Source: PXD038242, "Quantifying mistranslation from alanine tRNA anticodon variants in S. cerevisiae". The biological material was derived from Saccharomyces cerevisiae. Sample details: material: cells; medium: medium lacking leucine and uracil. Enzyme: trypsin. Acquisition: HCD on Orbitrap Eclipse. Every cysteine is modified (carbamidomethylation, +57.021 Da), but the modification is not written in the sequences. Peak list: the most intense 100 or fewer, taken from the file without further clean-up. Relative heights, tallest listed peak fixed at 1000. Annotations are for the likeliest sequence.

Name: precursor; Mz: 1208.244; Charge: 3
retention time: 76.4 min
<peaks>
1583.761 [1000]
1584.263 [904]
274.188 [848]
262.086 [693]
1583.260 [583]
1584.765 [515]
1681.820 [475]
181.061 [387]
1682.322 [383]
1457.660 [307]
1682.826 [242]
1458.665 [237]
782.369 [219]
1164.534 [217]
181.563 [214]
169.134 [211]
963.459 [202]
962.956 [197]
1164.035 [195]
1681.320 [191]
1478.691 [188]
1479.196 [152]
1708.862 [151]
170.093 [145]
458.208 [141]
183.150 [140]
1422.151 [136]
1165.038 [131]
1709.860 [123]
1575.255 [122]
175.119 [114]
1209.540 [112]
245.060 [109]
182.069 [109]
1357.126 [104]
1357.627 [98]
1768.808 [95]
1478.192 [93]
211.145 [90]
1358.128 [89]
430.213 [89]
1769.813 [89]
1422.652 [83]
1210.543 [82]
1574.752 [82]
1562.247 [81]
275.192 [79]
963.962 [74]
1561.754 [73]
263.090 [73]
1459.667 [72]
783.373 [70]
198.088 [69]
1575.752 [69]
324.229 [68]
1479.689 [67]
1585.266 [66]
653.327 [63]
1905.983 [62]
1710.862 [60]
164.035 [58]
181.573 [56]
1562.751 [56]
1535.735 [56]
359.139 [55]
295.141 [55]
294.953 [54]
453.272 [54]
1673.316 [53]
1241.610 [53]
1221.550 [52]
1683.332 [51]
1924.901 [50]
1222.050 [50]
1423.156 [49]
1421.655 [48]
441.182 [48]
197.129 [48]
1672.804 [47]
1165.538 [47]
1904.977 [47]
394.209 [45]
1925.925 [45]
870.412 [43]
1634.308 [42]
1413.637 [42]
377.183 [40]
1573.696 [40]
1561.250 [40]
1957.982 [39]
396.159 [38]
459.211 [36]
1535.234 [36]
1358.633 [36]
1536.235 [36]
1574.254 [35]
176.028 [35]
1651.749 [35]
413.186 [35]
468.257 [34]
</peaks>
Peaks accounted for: [(169.134, "int(PV-CO)"), (175.119, "y1"), (183.150, "int(PI-CO)"), (197.129, "int(PV)"), (198.088, "b2-CH4SO"), (211.145, "int(PI)"), (245.060, "b2-NH3"), (262.086, "b2"), (263.090, "b2 isotope"), (274.188, "y2"), (275.192, "y2 isotope"), (295.141, "b3-CH4SO"), (324.229, "int(PIL)"), (359.139, "b3"), (394.209, "b4-CH4SO"), (430.213, "a4"), (441.182, "b4-NH3"), (453.272, "int(PILE)"), (458.208, "b4"), (459.211, "b4 isotope"), (468.257, "int(DRPV)"), (653.327, "y5"), (782.369, "y6"), (783.373, "y6 isotope"), (962.956, "y16++"), (963.459, "y16++ isotope"), (963.962, "y16++ 2nd isotope"), (1164.035, "y19++"), (1164.534, "y19++ isotope"), (1165.038, "y19++ 2nd isotope"), (1165.538, "y19++ 3rd isotope"), (1221.550, "y20++"), (1222.050, "y20++ isotope"), (1357.126, "y22++"), (1357.627, "y22++ isotope"), (1358.128, "y22++ 2nd isotope"), (1358.633, "y22++ 3rd isotope"), (1421.655, "y23++"), (1422.151, "y23++ isotope"), (1422.652, "y23++ 2nd isotope"), (1423.156, "y23++ 3rd isotope"), (1457.660, "y12"), (1458.665, "y12 isotope"), (1459.667, "y12 2nd isotope"), (1478.192, "y24++"), (1478.691, "y24++ isotope"), (1479.196, "y24++ 2nd isotope"), (1479.689, "y24++ 3rd isotope"), (1574.254, "y26-H2O++"), (1574.752, "y26-NH3++"), (1575.255, "y26-NH3++ isotope"), (1575.752, "y26-NH3++ 2nd isotope"), (1583.260, "y26++"), (1583.761, "y26++ isotope"), (1584.263, "y26++ 2nd isotope"), (1584.765, "y26++ 3rd isotope"), (1681.320, "y28++"), (1681.820, "y28++ isotope"), (1682.322, "y28++ 2nd isotope"), (1682.826, "y28++ 3rd isotope"), (1768.808, "y15"), (1769.813, "y15 isotope"), (1924.901, "y16")]
Match: NM(ox)PVPILETK(ac)DTWDRPVDFTPTNDETYDVR
Confidence in the match: confident
Modified residues: oxidation on M2 and acetylation on K10 | Elemental formula: C159H240N40O55S | Theoretical neutral mass: 3621.6933 Da | Bonds covered: 15 of 29 | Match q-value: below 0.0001 | Source protein: Acetyl-CoA carboxylase (ACC1, Q00955) | Residues the ladder does not order: N1-M2, P5-I6, T9-K10, T12-D14, P16-D18, F19-D24, T26-D28